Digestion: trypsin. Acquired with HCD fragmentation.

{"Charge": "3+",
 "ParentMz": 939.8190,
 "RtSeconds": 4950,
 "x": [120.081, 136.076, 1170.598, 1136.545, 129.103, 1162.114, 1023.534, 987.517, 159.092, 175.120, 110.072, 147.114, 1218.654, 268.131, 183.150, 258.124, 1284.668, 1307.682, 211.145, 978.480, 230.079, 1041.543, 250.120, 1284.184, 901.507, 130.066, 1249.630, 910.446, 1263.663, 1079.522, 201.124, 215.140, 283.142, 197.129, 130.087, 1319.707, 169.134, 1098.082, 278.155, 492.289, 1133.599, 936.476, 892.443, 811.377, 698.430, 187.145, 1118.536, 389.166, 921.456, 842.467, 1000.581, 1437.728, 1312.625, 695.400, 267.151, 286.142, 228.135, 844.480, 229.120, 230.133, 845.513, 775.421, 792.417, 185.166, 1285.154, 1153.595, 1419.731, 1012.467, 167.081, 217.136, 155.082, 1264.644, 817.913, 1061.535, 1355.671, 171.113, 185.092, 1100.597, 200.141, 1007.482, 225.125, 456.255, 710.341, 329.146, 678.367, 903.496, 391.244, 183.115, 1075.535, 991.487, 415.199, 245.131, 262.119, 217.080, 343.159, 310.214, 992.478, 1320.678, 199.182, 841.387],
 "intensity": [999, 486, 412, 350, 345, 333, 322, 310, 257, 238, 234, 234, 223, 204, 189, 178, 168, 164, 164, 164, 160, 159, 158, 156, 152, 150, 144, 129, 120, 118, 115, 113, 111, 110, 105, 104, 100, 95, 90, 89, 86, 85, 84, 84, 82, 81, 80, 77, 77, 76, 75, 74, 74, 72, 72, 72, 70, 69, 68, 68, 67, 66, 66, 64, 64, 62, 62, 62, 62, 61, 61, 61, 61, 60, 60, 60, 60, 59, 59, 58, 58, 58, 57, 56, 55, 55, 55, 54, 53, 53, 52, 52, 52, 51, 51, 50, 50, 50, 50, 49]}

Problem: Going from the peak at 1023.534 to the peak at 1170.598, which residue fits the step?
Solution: The spacing comes out at 147.064. That corresponds to phenylalanine (F), residue mass 147.068.

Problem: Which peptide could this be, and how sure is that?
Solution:
* DNVPFHTVIFPSTLLGTGENWTLMK (confidence 0.90)

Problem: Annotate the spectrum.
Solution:
immonium H 110.072
immonium F 120.081
y1-18 129.103
y1-17 130.087
y1 147.114
immonium W 159.092
b2 230.079
int. PST-18 268.131
y2 278.155
int. PST 286.142
b3 329.146
y3 391.244
y4 492.289
y5 678.367
y6 792.417
b7 811.377
b8-18 892.443
b8 910.446
y7 921.456
y8 978.480
b9 1023.534
b20-18(2+) 1061.535
y9 1079.522
y10-18 1118.536
y10 1136.545
b10 1170.598
y11 1249.630
b13-18 1437.728

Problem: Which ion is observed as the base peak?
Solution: At m/z 120.081: immonium F, corresponding to the immonium ion of phenylalanine.

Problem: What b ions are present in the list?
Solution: b2, b3, b7, b8, b9 and b10.